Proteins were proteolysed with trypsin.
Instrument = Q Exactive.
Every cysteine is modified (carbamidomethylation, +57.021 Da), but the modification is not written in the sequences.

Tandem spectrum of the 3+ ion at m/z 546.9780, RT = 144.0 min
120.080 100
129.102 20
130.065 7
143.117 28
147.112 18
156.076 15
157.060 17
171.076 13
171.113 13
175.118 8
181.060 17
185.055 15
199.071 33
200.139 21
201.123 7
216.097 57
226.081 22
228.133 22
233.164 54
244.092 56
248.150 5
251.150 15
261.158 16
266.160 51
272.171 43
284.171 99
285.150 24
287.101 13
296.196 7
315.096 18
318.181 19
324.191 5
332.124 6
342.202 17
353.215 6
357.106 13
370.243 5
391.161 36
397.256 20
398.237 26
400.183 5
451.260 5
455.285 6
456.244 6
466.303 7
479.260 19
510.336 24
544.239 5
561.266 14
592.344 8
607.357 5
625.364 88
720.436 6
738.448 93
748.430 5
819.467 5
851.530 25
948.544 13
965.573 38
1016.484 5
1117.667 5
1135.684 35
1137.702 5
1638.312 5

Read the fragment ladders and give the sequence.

The uncharged mass of the precursor at m/z 546.9780 (3+) is 1637.912 Da.

From a start of water plus a proton (19.018), the y ions read from the C-terminal end:
y1 147.112: +128.094 = K
y2 284.171: +137.059 = H
y3 397.256: +113.085 = L/I
y4 510.336: +113.080 = L/I
y5 625.364: +115.028 = D
y6 738.448: +113.084 = L/I
y7 851.530: +113.082 = L/I
y8 965.573: +114.043 = N
y10 1135.684: +170.111 = possibly A + V, or G + L/I
Subtract the last y ion from the whole peptide (MH+): 503.24 = a stretch that the mass alone does not identify

b ladder, read from the N-terminal end, beginning with a proton (1.007):
b2 244.092: +243.085 = possibly D + Q, or E + N, or G + W
b3 391.161: +147.069 = F
b5 561.266: +170.105 = possibly A + V, or G + L/I

Given the precursor mass, the b ion at 391.161 and the y ion at 1135.684 break bonds that are 113.08 apart: L/I
Given the precursor mass, the b ion at 561.266 and the y ion at 1135.684 break bonds that are 57.02 apart: G
Given the precursor mass, the b ion at 561.266 and the y ion at 965.573 break bonds that are 113.09 apart: L/I

Partial sequence: {243.085}FLGLNLLDLLHK. Leu and Ile weigh the same, so both are written L.

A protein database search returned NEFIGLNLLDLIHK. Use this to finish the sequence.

NE accounts for the 243.085 gap (calc. 243.086).
Total: 1637.914 Da calculated, 1637.912 Da from the precursor.

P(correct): 99%
Fragment assignments: 120.080 imm(F), 129.102 y1-H2O, 143.117 int IG-CO, 147.112 y1, 171.113 int IG, 200.139 int LN-CO, 216.097 a2, 226.081 b2-H2O, 228.133 int LN, 233.164 int FI-CO, 244.092 b2, 251.150 int IH, 261.158 int FI, 266.160 y2-H2O, 284.171 y2, 318.181 int FIG, 342.202 int LLD, 391.161 b3, 397.256 y3, 398.237 int IGLN, 455.285 int LLDL, 456.244 int NLLD, 479.260 int DLIH, 510.336 y4, 544.239 b5-NH3, 561.266 b5, 607.357 y5-H2O, 625.364 y5, 720.436 y6-H2O, 738.448 y6, 851.530 y7, 948.544 y8-NH3, 965.573 y8, 1117.667 y10-H2O, 1135.684 y10